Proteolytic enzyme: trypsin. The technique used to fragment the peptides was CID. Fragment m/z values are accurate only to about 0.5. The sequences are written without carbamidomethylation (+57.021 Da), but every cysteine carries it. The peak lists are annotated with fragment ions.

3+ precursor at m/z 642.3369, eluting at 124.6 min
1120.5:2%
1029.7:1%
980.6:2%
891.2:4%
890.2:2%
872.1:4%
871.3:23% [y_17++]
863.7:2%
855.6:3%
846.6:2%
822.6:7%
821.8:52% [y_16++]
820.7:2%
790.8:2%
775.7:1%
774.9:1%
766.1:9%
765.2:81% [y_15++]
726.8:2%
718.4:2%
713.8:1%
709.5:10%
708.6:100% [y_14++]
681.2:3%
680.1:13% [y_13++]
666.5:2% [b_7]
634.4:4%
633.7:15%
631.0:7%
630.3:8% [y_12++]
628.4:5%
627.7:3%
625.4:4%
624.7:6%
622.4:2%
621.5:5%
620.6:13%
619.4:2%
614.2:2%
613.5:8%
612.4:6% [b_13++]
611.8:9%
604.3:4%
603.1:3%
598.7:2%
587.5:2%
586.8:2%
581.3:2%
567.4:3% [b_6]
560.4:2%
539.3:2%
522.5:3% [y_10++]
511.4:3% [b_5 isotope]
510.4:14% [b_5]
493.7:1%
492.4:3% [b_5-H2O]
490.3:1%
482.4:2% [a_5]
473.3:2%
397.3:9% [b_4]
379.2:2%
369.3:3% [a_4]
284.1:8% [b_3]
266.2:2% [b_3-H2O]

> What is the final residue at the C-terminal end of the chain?
Lysine, written K.

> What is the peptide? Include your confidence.
SPVILGVSEGAGRYMGGFK, 0.99

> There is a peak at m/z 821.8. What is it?
The signal at m/z 821.8 is annotated y_16++: the last 16 residues (ILGVSEGAGRYMGGFK), charge 2+.

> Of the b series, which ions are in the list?
b3, b4, b5, b6, b7 and b13.